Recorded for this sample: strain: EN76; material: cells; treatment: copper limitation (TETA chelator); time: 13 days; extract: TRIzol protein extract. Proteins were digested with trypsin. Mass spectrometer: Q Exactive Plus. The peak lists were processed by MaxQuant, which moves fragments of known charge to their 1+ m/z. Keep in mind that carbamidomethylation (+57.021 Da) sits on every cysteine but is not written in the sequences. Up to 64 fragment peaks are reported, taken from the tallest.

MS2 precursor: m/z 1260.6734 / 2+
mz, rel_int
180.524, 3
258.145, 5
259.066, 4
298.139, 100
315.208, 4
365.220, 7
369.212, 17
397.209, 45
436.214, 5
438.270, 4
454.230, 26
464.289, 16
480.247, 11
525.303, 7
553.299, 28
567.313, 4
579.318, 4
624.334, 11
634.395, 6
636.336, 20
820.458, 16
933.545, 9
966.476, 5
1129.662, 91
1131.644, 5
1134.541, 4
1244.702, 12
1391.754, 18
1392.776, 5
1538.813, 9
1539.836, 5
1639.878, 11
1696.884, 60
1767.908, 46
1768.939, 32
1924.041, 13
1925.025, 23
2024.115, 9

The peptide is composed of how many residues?
A total of 25 residues.

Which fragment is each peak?
  365.22 y3 +FAK
  464.29 y4 +V
  634.40 y6 +AV
  820.46 y8 +GE
  933.55 y9 +L
  1129.66 y11 +PV
  1244.70 y12 +D
  1391.75 y13 +F
  1538.81 y14 +F
  1639.88 y15 +T
  1696.88 y16 +G
  1767.91 y17 +A
  1924.04 y19 +GV
  369.21 b4
  480.25 b5-H2O
  579.32 b6-H2O
  636.34 b7-H2O
  298.14 int PAE
  397.21 int PAEV
  454.23 int PAEVG
  553.30 int PAEVGV
  567.31 int PVLGEA

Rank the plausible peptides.
  SIPAEVGVAGTFFDPVLGEAVVFAK [confident, 99%]

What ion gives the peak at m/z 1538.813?
Peak m/z 1538.813 -> y14: the last 14 residues (FFDPVLGEAVVFAK), charge 1+.

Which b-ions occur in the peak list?
b4.

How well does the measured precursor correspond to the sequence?
Compared with the calculated m/z (1260.6729), the error amounts to +0.4 ppm.

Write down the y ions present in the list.
y3, y4, y6, y8, y9, y11, y12, y13, y14, y15, y16, y17 and y19.